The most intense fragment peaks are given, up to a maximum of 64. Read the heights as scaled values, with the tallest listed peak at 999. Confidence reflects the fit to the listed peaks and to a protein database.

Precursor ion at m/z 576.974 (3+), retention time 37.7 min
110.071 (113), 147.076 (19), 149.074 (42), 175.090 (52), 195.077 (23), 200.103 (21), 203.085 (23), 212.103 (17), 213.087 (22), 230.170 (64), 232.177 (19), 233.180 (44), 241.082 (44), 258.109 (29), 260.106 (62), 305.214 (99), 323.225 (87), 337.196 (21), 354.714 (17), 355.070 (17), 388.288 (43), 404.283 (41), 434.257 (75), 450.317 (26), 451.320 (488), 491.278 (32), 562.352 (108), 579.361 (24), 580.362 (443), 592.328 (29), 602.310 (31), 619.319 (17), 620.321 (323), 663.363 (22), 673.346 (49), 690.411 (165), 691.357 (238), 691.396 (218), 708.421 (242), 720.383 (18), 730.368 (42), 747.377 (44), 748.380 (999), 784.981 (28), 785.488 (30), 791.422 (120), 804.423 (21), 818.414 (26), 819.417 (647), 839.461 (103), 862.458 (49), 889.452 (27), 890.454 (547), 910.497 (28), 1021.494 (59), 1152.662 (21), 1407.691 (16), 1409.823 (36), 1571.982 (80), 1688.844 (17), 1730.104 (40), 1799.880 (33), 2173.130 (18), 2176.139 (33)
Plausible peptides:
- (tmtpro)-EGEAGAAMQEK(tmtpro) (99%)
Chemical formula: C60[13C]14H123N15[15N]4O25S
Monoisotopic mass: 1727.9009 Da
Explained intensity: 82%
Backbone bonds with an ion: 10 of 10
Protein: RCG19966 (Tspyl4, F7EPM0)
Protein positions: 159-169
Taxon: Rattus norvegicus
Precursor neutral mass: 1727.900 Da
Order taken from the database: none
Fragment assignments: 175.090 (internal AM-CO); 200.103 (internal AGA); 203.085 (internal AM); 258.109 (internal QE); 260.106 (internal MQ); 305.214 (cleaved tag); 354.714 (y3^2); 434.257 (b1); 451.320 (y1); 491.278 (b2); 562.352 (y2-H2O); 580.362 (y2); 592.328 (a3); 602.310 (b3-H2O); 620.321 (b3); 663.363 (a4); 673.346 (b4-H2O); 690.411 (y3-H2O); 691.357 (b4); 691.396 (y3-NH3); 708.421 (y3); 720.383 (a5); 730.368 (b5-H2O); 748.380 (b5); 791.422 (a6); 819.417 (b6); 839.461 (y4); 862.458 (a7); 890.454 (b7); 910.497 (y5); 1021.494 (b8)

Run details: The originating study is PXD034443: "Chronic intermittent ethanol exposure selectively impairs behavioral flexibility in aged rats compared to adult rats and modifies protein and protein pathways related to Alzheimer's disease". Species sampled: Rattus norvegicus. The sample: material: hippocampus; time: aged (70 weeks old at start); tmt mix: ethanol gavage and water gavage rats; fraction: 12. Digestion was done with trypsin. Which instrument? Q Exactive HF.